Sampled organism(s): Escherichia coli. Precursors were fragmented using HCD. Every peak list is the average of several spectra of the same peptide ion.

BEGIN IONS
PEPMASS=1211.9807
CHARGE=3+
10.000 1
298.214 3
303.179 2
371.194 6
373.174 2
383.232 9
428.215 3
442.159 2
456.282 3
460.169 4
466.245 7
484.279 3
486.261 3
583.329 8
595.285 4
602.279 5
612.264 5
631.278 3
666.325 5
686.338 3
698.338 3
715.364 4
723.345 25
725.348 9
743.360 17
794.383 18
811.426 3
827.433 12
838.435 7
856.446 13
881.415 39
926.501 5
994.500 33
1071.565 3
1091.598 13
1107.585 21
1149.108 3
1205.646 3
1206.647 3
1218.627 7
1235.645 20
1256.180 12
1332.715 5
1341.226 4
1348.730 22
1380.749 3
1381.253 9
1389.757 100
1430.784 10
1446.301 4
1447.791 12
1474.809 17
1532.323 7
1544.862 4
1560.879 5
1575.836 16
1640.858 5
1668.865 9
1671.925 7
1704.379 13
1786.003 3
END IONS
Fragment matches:
  303.179 y2 +QR
  466.245 y3 +Y
  595.285 y4 +E
  666.325 y5 +A
  723.345 y6 +G
  794.383 y7 +A
  881.415 y8 +S
  994.500 y9 +L
  1107.585 y10 +L
  1235.645 y11 +Q
  1348.730 y12 +L
  1447.791 y13 +V
  1560.879 y14 +L
  1091.598 y19++
  1149.108 y20++ +D
  1205.646 y21++ +I
  1256.180 y22++ +T
  1341.226 y24++ +GI
  1389.757 y25++ +P
  1446.301 y26++ +L
  1474.809 y27++ +G
  1532.323 y28++ +D
  1575.836 y29++ +S
  1668.865 y31++ +GE
  1704.379 y32++ +A
  298.214 b3 +LIA
  484.279 b5 +GE
  686.338 b7 +SD
  743.360 b8 +G
  856.446 b9 +L
  1218.627 y11-NH3
  1332.715 y24-NH3++
  1380.749 y25-H2O++
  1381.253 y25-NH3++
  725.348 b8-H2O
  838.435 b9-H2O
  1206.647 b13-H2O
  456.282 a5
  715.364 a8
  371.194 int. IAGE
  373.174 int. SDGL
Shortlist:
  LIAGESDGLPGITIDRFGNFLVLQLLSAGAEYQR - 0.99
PTMs: none; Calculated monoisotopic mass: 3632.9202 Da; Matched intensity: 84%